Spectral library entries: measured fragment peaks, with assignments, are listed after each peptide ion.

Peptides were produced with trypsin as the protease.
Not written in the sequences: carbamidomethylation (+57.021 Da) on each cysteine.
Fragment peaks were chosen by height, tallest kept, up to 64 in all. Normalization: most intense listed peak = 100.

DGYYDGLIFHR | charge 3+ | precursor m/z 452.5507
102.055  2
110.071  4 H immonium
113.071  2
119.049  4
120.081  11 F immonium
127.050  4
129.102  6
130.086  3
133.043  2
136.075  100 Y immonium
143.118  23 GL-28 internal
145.061  6 a2
147.113  3
159.091  3
171.113  8 GL internal
173.055  5 b2
173.128  1
175.119  21 y1
183.113  1
185.165  4
193.097  7
199.180  3
201.123  2
230.126  2 y3^2+
231.076  3
233.092  4
233.165  3
251.102  4 YD-28 internal
251.150  1
258.144  3
273.086  2
279.097  8 YD internal
286.139  7 DGL internal
286.668  4 y4^2+
290.113  7
295.151  3 y2-17
299.139  5
301.082  2
312.177  10 y2
336.118  13 b3
361.197  2
370.649  7
371.721  4 y6^2+
384.647  8
387.161  1
396.165  3
398.216  4 IFH internal
403.197  3
416.859  2
421.207  4
429.234  5 y7^2+
442.218  2 y3-17
459.245  33 y3
474.266  4
510.766  4 y8^2+
572.328  30 y4
592.241  3
621.230  5
663.276  7
685.413  3 y5
734.313  41
742.433  18 y6
857.460  18 y7
1020.525  2 y8
Confidence in the match: 0.99

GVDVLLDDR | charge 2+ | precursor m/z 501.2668
110.071  6
120.081  25
129.102  100 a2
130.086  6
136.075  14
143.118  8
147.113  12
155.081  9
157.097  34 b2
157.133  3
158.092  3 y1-17
171.113  7
173.128  5
175.119  37 y1
183.112  3
183.149  5
185.128  4
185.165  5 VL-28 internal
187.107  32 VD-28 internal
199.180  5
200.139  4
201.123  4
204.134  5
211.143  4
213.159  5 VL internal
214.698  11
215.102  13 VD internal
215.139  4
223.108  6
226.118  3
227.102  3
233.164  3
244.165  3
245.076  3
248.160  3
266.113  6
267.149  7
272.123  58 b3
278.153  3
290.145  66 y2
328.185  6 DVL internal
340.185  3
343.197  12 a4
371.191  8 b4
385.206  8
388.145  5 y3-17
402.184  6
405.172  18 y3
444.235  20
474.255  6
483.255  4
518.256  42 y4
593.232  3
620.307  8
631.339  79 y5
706.315  11
717.381  3
730.408  28 y6
733.391  5
790.410  14
828.410  4 y7-17
830.467  4
845.434  69 y7
887.465  6
Confidence in the match: 0.99

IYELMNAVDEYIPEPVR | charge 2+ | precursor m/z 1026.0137
101.071  14
136.076  11 Y immonium
175.119  9 y1
181.097  2
197.128  5 PV internal
213.969  7
214.155  6
217.136  2 LM-28 internal
224.139  2
242.149  9
245.076  2 DE internal
245.132  3 LM internal
249.159  18 a2
277.154  14 b2
292.129  17
294.180  2
344.144  3 VDE internal
354.213  6 y3-17
356.163  2
371.239  26 y3
373.190  3
376.116  3
377.217  2
405.212  51
433.207  3
443.228  3
470.206  2
471.189  3
475.186  2
488.216  3 ELMN internal
489.201  2
490.302  4
500.282  3 y4
518.297  11
536.253  4
556.313  2
580.308  5 y5-17
597.334  100 y5
600.229  3
617.258  2
649.336  3
651.278  3
710.417  29 y6
764.363  2 b6
780.317  2
873.481  18 y7
878.929  3 y15-18^2+
879.440  4
893.405  5
944.517  27
993.477  2
1059.545  38
1065.451  2
1107.502  2
1158.613  21
1178.538  3 b10
1237.622  2
1269.648  4 y11-18
1287.656  15 y11
1402.681  33
1533.723  29 b13-18
1646.808  14
1757.836  2 y15-17
1774.870  2 y15
Confidence in the match: 0.99

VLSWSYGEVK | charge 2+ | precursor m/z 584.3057
110.071  4
120.081  5
129.102  9 y1-18
130.065  7
130.086  5 y1-17
132.081  4
136.075  6 Y immonium
141.102  5
147.112  10 y1
159.091  16 W immonium
169.097  2
169.133  8
173.128  3 LS-28 internal
175.119  7
185.164  100 a2
186.123  8
187.071  3 GE internal
187.086  4
201.123  6 LS internal
205.100  3
213.159  36 b2
214.577  12
223.107  4 SY-28 internal
228.112  3
233.131  15
246.123  14 SW-28 internal
246.181  18 y2
251.101  3 SY internal
261.126  4
274.118  10 SW internal
282.180  3 b3-18
286.139  4 GEV internal
300.191  5 b3
304.160  3
343.139  3 SWS-18 internal
350.134  6 YGE internal
357.212  3 y3-18
361.149  3 SWS internal
375.223  3 y3
391.158  3
403.229  4
409.171  3
432.244  20 y4
437.166  9 SYGE internal
506.198  3
516.313  4
536.234  3
563.220  3
595.306  21 y5
611.290  2
645.355  3
682.338  53 y6
692.261  5
710.275  4
759.398  10
791.334  4
868.417  23 y7
906.466  17
937.438  5 y8-18
953.478  5
955.449  88 y8
965.434  4
1029.530  3
1068.533  12 y9
Confidence in the match: 0.99